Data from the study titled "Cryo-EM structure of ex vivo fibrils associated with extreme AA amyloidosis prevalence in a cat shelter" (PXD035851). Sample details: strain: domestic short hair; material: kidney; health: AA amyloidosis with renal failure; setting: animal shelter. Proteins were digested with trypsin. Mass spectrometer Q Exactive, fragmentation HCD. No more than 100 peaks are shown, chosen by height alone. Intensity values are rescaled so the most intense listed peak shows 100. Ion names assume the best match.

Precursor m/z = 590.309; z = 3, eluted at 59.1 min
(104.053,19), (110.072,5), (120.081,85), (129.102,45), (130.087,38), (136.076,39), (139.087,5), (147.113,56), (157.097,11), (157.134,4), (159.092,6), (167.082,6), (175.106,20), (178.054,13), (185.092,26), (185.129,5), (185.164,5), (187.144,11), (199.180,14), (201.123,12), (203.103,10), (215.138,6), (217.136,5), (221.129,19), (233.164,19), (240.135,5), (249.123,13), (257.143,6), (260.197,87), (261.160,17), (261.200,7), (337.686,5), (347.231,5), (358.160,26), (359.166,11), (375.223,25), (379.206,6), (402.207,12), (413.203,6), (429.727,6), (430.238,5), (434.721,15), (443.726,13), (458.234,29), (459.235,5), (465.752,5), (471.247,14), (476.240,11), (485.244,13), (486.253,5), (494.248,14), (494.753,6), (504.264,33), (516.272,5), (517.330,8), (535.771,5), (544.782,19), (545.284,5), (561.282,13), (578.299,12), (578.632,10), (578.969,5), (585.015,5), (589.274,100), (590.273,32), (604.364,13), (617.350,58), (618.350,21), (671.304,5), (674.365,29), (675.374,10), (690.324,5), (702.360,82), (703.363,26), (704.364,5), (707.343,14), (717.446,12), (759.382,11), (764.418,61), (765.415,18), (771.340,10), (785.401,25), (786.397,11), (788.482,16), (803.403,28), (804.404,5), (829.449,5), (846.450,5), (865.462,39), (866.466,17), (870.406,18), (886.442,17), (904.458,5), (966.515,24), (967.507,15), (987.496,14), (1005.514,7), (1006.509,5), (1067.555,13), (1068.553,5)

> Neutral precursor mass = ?
1767.905 Da, calculated as (m/z − 1.00728) × 3.

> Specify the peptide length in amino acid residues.
15 residues long.

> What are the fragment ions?
104.053 immonium M, 120.081 immonium F, 129.102 y1-H2O, 130.087 y1-NH3, 147.113 y1, 175.106 internal TT-CO, 185.092 internal TT-H2O, 187.144 internal LT-CO, 203.103 internal TT, 215.138 internal LT, 221.129 internal TF-CO, 233.164 internal FL-CO, 249.123 internal TF, 260.197 y2, 261.160 internal FL, 261.200 y2 13C, 358.160 internal LED, 359.166 internal LED 13C, 375.223 y3, 402.207 b7++, 430.238 a4, 443.726 b8-H2O++, 458.234 b4, 459.235 b4 13C, 471.247 internal LEDI, 486.253 y4-H2O, 494.248 b9-H2O++, 494.753 b9-H2O++ 13C, 504.264 y4, 617.350 y5, 618.350 y5 13C, 674.365 a6, 675.374 a6 13C, 702.360 b6, 703.363 b6 13C, 704.364 b6 13C2, 764.418 y6, 765.415 y6 13C, 785.401 b7-H2O, 803.403 b7, 804.404 b7 13C, 865.462 y7, 866.466 y7 13C, 886.442 b8-H2O, 904.458 b8, 966.515 y8, 987.496 b9-H2O, 1005.514 b9, 1006.509 b9 13C, 1067.555 y9, 1068.553 y9 13C

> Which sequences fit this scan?
SRDVMLTTTFLEDIK
Chance of being right: 99%

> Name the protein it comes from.
Complement component C9 (C9, A0ABI8A5A3), residues 315 to 329.

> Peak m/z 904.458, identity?
Peak at m/z 904.458, assigned b8: the first 8 residues (SRDVMLTT), charge 1+.

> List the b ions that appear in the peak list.
b4, b6, b7, b8 and b9.